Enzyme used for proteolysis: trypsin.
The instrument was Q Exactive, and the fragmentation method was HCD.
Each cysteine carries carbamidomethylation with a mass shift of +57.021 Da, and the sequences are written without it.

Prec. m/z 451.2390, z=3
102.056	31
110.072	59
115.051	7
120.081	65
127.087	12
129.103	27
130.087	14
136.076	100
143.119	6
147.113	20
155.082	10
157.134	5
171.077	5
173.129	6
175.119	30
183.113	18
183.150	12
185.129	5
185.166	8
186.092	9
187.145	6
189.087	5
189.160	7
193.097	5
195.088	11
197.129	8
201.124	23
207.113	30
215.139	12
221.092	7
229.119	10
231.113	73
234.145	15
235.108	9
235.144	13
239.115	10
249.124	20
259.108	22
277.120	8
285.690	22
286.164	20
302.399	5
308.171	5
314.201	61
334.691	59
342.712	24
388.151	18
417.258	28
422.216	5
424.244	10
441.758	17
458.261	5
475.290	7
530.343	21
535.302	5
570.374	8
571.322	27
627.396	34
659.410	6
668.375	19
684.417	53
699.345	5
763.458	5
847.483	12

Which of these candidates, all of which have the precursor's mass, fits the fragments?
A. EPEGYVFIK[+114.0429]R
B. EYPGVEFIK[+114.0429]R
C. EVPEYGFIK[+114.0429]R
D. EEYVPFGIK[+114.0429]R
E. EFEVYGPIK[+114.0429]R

Choice E, EFEVYGPIK[+114.0429]R.

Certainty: 0.99
Fragment matches: 175.119: y1; 417.258: y2; 530.343: y3; 627.396: y4; 314.201: y4^2; 684.417: y5; 342.712: y5^2; 847.483: y6; 424.244: y6^2; 277.120: b2; 259.108: b2-18; 388.151: b3-18; 102.056: a1; 249.124: a2; 127.087: int GP-28; 155.082: int GP; 193.097: int YG-28; 201.124: int EV-28; 221.092: int YG; 229.119: int EV; 120.081: Imm-F; 136.076: Imm-Y